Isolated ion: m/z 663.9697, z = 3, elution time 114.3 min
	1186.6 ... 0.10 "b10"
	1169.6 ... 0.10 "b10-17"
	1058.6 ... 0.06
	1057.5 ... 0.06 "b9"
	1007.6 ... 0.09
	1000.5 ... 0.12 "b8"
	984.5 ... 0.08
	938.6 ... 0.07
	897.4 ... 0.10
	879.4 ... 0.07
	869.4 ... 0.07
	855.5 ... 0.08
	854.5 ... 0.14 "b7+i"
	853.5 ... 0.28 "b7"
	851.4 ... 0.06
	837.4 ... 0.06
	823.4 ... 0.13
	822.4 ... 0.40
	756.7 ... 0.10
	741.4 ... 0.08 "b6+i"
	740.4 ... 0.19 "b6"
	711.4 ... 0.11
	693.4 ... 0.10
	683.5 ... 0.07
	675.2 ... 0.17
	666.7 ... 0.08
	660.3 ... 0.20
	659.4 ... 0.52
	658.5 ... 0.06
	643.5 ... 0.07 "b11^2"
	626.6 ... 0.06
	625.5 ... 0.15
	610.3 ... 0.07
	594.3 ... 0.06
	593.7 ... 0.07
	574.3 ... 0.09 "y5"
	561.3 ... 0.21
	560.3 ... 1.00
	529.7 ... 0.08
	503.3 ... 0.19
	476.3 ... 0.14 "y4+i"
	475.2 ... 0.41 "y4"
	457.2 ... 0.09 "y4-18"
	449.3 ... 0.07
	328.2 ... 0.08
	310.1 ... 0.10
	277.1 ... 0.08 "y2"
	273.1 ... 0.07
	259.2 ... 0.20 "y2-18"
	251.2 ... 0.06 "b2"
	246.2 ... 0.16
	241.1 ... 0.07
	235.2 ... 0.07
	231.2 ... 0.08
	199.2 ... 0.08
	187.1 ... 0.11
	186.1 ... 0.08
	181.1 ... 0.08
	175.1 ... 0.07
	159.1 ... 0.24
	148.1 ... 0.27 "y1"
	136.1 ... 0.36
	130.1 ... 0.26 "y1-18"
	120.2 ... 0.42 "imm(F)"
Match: LHNMEDLFGEVMVPTEE (prob. 99%)
Modified residues: none
Formula: C86H132N20O30S2
Theoretical neutral mass: 1988.8860 Da
Precursor error: +0.7 ppm
Backbone bonds with an ion: 11 of 16
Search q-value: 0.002
Measured neutral mass: 1988.887 Da
Termini: one end was not made by the enzyme
Order not fixed by the main ion series: L1-H2, N3-D6, P14-T15

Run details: Cleaved with trypsin. Spectra from Orbitrap Fusion, fragmentation method HCD. Fragment masses are of low resolution, good to about 0.5 m/z.